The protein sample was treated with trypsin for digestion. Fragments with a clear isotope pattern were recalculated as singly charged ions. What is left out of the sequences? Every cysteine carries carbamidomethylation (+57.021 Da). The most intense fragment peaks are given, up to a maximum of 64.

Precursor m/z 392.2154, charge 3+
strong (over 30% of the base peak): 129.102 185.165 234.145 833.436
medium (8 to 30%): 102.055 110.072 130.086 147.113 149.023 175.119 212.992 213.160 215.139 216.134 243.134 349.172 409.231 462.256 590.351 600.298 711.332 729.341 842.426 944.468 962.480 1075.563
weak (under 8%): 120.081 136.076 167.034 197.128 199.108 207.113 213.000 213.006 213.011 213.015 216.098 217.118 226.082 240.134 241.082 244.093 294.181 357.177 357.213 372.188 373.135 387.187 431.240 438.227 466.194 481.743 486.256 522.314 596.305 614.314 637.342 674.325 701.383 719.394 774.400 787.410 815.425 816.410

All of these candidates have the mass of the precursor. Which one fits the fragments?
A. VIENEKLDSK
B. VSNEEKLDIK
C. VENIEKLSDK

Which one? A, VIENEKLDSK.

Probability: 0.99
Fragment ions: y2 = 234.15, a2 = 185.17, y1-H2O = 129.10, y7 = 833.44, y8-H2O = 944.47, y1 = 147.11, int IE-CO = 215.14, y9 = 1075.56, int IE = 243.13, E immonium = 102.06, y2-H2O = 216.13, b2 = 213.16, y4 = 462.26, y5 = 590.35, y1-NH3 = 130.09, y8 = 962.48, y3 = 349.17, y6 = 719.39, int EN-H2O = 226.08, y8^2 = 481.74, int EN = 244.09, y7-NH3 = 816.41, y6-H2O = 701.38, int KLD = 357.21, y2-NH3 = 217.12, y7-H2O = 815.43, int ENE = 373.14, int EKLD = 486.26, int NEK = 372.19, int IEN = 357.18, int EN-CO = 216.10